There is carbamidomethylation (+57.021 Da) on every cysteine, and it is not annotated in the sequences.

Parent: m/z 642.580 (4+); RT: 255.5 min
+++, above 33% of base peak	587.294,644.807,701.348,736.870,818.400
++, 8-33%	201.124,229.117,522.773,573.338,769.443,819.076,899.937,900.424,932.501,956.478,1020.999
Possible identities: {"IDLGKEIYYALDEAERDGILDR": 0.99}
PTMs: none; Elemental formula: C113H179N29O39; Monoisotopic mass: 2566.2915 Da; Share of listed intensity explained: 93%; Bonds covered: 11 of 21; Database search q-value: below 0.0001; Protein: DNA topoisomerase 4 subunit B (parE, Q88DB2); Protein's organism: Pseudomonas putida; Observed mass: 2566.291 Da; Order taken from the database: I1-D2, L3-K5, A14-D17, G18-R22
Interpreted peaks: 201.124 a(2)+, 229.117 b(2)+, 522.773 y(9)++, 573.338 y(5)+, 587.294 y(10)++, 644.807 y(11)++, 701.348 y(12)++, 736.870 y(13)++, 769.443 b(7)+, 818.400 y(14)++, 899.937 y(15)++, 932.501 b(8)+, 956.478 y(16)++, 1020.999 y(17)++

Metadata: Biological source: Pseudomonas putida KT2440. Recorded for this sample: strain: PaW85 (KT2440 isogenic); material: whole cells; genotype: rluA deletion; medium: M9 glucose + casamino acids; time: mid-log phase. Enzyme used for proteolysis: trypsin. The instrument was LTQ Orbitrap XL.